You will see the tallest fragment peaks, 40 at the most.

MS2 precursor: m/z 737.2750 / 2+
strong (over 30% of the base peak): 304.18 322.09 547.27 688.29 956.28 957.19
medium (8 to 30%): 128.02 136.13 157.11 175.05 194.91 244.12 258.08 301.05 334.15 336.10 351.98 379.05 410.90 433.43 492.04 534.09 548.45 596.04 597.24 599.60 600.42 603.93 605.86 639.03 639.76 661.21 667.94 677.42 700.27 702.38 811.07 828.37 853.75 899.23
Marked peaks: y1 +R 175.05, y2 +E 304.18, b3 +ALH 322.09, b4 +G 379.05, b7-98 661.21, b8-98 828.37, a2 or y1-18 157.11, p-98^2 688.29
Best candidate: ALHGAQT(ph)S(ph)DEER
Estimated confidence: 99%
PTMs: phosphorylation on T7 and phosphorylation on S8; Formula: C52H86N18O28P2; Monoisotopic mass: 1472.5334 Da; Observed mass: 1472.535 Da; Residues the ladder does not order: A1-H3, A5-E10

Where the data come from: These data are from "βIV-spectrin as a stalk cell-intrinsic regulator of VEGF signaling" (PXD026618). Sample origin: Mus musculus. Conditions of this sample: material: endothelial cells; extract: phosphopeptide enrichment, TiO2. The instrument used was Orbitrap Fusion Lumos. Fragment m/z values are accurate only to about 0.5.